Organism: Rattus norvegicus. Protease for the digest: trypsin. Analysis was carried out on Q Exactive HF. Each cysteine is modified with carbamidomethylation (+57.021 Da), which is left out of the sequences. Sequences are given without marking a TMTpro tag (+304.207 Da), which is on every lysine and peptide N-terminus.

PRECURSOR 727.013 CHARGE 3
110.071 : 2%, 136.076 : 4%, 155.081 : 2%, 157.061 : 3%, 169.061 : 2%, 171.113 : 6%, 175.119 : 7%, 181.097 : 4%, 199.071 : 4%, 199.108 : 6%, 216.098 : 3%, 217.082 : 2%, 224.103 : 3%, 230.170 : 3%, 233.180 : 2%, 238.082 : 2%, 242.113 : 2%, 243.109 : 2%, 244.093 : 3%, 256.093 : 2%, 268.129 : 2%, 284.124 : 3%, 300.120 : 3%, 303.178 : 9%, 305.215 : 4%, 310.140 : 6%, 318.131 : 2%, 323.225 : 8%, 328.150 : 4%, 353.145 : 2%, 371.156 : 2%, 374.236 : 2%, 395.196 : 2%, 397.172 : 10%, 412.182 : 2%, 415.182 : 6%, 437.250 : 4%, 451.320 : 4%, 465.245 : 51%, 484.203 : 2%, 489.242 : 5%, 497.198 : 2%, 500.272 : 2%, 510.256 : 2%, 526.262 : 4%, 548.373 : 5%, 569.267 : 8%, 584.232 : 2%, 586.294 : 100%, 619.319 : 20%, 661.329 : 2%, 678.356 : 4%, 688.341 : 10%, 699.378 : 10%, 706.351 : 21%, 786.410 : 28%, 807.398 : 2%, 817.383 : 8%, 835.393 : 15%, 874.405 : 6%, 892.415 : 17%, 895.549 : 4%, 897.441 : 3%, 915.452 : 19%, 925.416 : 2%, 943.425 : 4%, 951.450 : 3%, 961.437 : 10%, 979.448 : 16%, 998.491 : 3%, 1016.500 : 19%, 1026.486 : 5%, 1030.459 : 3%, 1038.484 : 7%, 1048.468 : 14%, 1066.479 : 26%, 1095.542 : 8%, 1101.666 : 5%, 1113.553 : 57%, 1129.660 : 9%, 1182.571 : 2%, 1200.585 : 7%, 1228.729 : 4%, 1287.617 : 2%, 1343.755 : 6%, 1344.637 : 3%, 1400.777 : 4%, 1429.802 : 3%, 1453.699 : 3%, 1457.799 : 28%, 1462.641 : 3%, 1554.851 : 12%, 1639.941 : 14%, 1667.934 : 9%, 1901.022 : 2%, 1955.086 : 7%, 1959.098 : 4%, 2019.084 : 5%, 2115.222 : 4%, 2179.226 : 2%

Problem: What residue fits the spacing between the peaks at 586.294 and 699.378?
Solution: Gap: 113.084 | Match: leucine or isoleucine (L/I) | Residue mass: 113.084

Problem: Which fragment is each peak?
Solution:
mz,ion
175.119,y1
303.178,y3
489.242,y5
586.294,y6
699.378,y7
786.410,y8
915.452,y9
1016.500,y10
1113.553,y11
1200.585,y12
1287.617,y13
1344.637,y14
465.245,b1
619.319,b3
706.351,b4
835.393,b5
892.415,b6
979.448,b7
1066.479,b8
569.267,y6-NH3
897.441,y9-H2O
998.491,y10-H2O
1095.542,y11-H2O
1182.571,y12-H2O
688.341,b4-H2O
817.383,b5-H2O
874.405,b6-H2O
961.437,b7-H2O
1048.468,b8-H2O
1462.641,b12-H2O
437.250,a1
678.356,a4
807.398,a5
951.450,a7
1038.484,a8
155.081,internal PG
171.113,internal PT-CO
181.097,internal PT-H2O
199.071,internal SE-H2O
199.108,internal PT
217.082,internal SE
224.103,internal PGS-H2O
242.113,internal PGS
244.093,internal GEG
284.124,internal PGE
300.120,internal TES-H2O
310.140,internal PTE-H2O
318.131,internal TES
328.150,internal PTE
371.156,internal PGSE
412.182,internal PGEGA
415.182,internal SPTE
305.215,tag ion

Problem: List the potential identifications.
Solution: CPGSEGSSPTESIPGEGAR
How sure: secure, 99%

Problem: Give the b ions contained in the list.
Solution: b1, b3, b4, b5, b6, b7 and b8.